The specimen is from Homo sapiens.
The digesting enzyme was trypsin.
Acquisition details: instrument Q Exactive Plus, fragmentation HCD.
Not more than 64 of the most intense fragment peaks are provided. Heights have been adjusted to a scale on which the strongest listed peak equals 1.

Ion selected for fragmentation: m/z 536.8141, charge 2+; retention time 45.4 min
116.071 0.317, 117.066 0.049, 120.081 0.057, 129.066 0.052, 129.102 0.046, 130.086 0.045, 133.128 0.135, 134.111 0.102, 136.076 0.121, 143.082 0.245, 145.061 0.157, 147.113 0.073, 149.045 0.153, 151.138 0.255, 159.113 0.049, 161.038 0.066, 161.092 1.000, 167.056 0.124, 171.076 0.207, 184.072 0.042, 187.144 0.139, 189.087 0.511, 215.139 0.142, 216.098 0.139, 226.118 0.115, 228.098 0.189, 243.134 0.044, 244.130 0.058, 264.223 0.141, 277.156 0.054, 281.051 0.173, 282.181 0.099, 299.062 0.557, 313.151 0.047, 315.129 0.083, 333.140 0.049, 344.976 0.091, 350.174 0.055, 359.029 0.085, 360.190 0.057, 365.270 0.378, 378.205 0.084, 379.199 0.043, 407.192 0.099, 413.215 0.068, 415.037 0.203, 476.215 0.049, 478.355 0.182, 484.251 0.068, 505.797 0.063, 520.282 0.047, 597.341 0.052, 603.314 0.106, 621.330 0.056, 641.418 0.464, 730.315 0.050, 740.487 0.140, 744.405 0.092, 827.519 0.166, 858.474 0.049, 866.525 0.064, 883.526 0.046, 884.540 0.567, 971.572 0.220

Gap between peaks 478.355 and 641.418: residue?
The gap comes to 163.063. The residue that fits is tyrosine (Y), residue mass 163.063.

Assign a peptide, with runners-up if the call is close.
TSGSVYITLK(+4.03) 0.99

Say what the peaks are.
151.14 [y1], 264.22 [y2], 365.27 [y3], 478.36 [y4], 641.42 [y5], 740.49 [y6], 827.52 [y7], 884.54 [y8], 971.57 [y9], 189.09 [b2], 333.14 [b4], 133.13 [y1-H2O], 134.11 [y1-NH3], 866.53 [y8-H2O], 171.08 [b2-H2O], 228.10 [b3-H2O], 315.13 [b4-H2O], 161.09 [a2], 117.07 [int(SG-CO)], 145.06 [int(SG)], 187.14 [int(IT-CO)], 215.14 [int(IT)], 226.12 [int(GSV-H2O)], 244.13 [int(GSV)], 277.16 [int(YI)], 350.17 [int(SVY)], 360.19 [int(YIT-H2O)], 378.21 [int(YIT)], 407.19 [int(GSVY)], 136.08 [immonium Y]

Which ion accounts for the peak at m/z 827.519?
At m/z 827.519: y7, corresponding to the last 7 residues (SVYITLK), charge 1+.

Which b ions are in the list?
b2 and b4.

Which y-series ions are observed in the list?
y1, y2, y3, y4, y5, y6, y7, y8 and y9.